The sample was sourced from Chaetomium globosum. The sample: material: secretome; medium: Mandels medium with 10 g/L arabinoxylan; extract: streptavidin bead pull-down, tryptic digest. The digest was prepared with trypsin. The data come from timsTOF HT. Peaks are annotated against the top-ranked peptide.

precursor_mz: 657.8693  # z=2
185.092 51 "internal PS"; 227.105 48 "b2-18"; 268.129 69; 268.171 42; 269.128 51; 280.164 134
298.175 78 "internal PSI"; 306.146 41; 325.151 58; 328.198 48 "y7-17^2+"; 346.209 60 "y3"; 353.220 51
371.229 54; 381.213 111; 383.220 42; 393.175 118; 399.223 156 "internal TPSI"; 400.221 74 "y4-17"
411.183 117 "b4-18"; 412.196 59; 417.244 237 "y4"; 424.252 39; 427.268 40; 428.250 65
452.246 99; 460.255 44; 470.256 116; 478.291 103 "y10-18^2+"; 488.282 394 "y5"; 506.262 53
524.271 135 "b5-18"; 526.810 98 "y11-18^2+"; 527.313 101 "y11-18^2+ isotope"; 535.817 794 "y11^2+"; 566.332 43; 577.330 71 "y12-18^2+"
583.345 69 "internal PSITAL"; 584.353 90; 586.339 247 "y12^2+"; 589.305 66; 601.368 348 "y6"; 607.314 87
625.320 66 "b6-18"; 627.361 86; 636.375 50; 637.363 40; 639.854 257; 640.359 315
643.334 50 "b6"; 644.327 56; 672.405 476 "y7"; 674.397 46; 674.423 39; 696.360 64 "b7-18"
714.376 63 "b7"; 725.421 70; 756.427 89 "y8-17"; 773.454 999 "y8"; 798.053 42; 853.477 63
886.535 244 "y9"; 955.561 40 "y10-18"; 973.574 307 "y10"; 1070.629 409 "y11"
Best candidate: (+42.01)-TTPSITALAAQAK, probability 99%
Modifications: acetylation on the N-terminus
Elemental formula: C57H99N15O20
Precursor error: +3.8 ppm
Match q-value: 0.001
Protein match: Uncharacterized protein (CHGG_03636, Q2H818)
Taxon: Chaetomium globosum
Residues whose order the peaks leave open: Q11-K13